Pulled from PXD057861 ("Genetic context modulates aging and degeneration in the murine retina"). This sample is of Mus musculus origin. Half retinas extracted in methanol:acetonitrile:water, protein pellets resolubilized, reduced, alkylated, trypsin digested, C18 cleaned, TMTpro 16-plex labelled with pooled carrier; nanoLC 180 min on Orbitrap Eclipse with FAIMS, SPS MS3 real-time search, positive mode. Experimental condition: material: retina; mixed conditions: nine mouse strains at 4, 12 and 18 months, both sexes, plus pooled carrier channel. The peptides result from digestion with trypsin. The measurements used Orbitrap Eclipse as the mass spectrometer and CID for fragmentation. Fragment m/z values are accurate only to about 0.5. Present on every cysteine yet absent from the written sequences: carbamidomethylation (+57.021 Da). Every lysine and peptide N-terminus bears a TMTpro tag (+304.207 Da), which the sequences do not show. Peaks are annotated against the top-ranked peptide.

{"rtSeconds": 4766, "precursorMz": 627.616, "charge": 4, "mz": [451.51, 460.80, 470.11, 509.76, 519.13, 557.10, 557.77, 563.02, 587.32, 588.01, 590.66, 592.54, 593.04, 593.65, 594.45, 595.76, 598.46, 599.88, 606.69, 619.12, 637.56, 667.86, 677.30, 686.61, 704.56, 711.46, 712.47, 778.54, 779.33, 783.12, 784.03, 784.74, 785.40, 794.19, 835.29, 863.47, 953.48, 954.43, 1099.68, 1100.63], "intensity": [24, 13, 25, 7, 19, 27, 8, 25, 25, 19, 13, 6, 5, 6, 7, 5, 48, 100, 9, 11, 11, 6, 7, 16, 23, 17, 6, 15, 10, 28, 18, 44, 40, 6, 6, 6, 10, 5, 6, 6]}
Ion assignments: 599.88 is b(9) 3+ | 598.46 is y(2) | 557.10 is b(8) 3+ | 587.32 is b(4) 2+ | 470.11 is b(6) 3+ | 451.51 is y(1) | 704.56 is b(6) 2+ | 519.13 is b(7) 3+ | 711.46 is y(3) | 686.61 is b(11) 3+ | 953.48 is y(5) | 712.47 is y(3) isotope | 1100.63 is y(6) | 667.86 is y(8) 2+ | 835.29 is b(8) 2+ | 954.43 is y(5) isotope
Sequences that fit:
1. IYCKPHFNQLFK (confidence 0.99)
PTMs: only the fixed ones | Monoisotopic mass: 2506.4340 Da | Share of listed intensity explained: 53% | Bond coverage: 7 of 11 | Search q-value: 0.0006 | Protein: LIM domain and actin-binding protein 1 (Lima1, Q9ERG0) | Location: 434-445 | Neutral mass: 2506.435 Da